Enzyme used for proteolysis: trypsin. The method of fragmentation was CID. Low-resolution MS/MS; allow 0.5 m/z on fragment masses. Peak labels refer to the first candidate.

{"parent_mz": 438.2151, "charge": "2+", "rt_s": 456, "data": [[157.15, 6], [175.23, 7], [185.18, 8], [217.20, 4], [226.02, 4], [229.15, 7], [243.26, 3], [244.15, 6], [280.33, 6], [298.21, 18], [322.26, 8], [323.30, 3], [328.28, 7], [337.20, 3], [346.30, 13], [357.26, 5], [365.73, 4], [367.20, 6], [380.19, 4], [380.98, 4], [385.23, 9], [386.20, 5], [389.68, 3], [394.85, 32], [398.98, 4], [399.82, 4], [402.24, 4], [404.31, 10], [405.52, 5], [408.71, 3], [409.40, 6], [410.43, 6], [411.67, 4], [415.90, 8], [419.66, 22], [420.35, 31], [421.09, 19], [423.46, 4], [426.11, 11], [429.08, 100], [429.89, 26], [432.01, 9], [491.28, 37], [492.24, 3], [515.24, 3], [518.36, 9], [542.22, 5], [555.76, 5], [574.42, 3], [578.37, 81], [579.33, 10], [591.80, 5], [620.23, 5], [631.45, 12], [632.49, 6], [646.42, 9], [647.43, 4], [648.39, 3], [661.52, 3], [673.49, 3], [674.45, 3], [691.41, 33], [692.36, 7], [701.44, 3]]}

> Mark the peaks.
175.23: y(1)
404.31: y(3)
491.28: y(4)
578.37: y(5)
691.41: y(6)
346.30: y(6)^2
394.85: y(7)^2
185.18: b(2)
298.21: b(3)
385.23: b(4)
701.44: b(7)
280.33: b(3)-H2O
367.20: b(4)-H2O
429.08: precursor-H2O^2
492.24: y(4) isotope
579.33: y(5) isotope
692.36: y(6) isotope

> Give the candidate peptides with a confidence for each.
* SPLSSNDR | 99%

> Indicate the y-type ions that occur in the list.
y1, y3, y4, y5, y6 and y7.

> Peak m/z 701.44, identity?
Peak at m/z 701.44, assigned b(7): the first 7 residues (SPLSSND), charge 1+.